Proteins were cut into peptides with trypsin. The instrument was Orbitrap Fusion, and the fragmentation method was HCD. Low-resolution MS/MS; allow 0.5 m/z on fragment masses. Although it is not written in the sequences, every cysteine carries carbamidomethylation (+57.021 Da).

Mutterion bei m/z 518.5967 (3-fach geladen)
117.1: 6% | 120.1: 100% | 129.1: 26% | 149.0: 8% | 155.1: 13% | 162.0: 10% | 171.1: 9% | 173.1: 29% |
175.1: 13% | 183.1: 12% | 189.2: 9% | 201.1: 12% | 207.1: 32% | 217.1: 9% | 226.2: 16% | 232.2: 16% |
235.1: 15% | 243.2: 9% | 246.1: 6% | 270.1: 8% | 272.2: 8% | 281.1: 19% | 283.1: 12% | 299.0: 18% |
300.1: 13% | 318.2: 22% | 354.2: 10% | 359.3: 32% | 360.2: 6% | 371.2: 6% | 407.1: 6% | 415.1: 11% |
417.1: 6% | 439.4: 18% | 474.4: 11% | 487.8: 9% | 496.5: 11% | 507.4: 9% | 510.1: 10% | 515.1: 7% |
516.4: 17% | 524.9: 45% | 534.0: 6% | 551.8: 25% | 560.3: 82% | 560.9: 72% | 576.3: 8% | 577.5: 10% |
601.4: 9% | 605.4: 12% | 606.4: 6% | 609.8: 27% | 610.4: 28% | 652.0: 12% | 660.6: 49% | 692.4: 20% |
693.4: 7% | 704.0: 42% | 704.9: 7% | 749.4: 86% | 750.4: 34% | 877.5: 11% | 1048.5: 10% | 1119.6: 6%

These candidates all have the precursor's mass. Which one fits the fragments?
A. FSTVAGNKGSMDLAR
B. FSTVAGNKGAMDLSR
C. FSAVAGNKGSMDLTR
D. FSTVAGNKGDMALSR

The peptide is FSTVAGNKGSMDLAR (A).

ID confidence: confident
Peak identities:
| m/z | ion |
|---|---|
| 120.1 | imm(F) |
| 175.1 | y1 |
| 207.1 | a2 |
| 217.1 | b2-H2O |
| 235.1 | b2 |
| 246.1 | y2 |
| 318.2 | b3-H2O |
| 359.3 | y3 |
| 360.2 | y3 isotope |
| 417.1 | b4-H2O |
| 439.4 | y8++ |
| 474.4 | y4 |
| 496.5 | y9++ |
| 524.9 | y10++ |
| 560.3 | y11++ |
| 605.4 | y5 |
| 606.4 | y5 isotope |
| 609.8 | y12++ |
| 660.6 | y13++ |
| 692.4 | y6 |
| 693.4 | y6 isotope |
| 704.0 | y14++ |
| 749.4 | y7 |
| 750.4 | y7 isotope |
| 877.5 | y8 |
| 1048.5 | y10 |
| 1119.6 | y11 |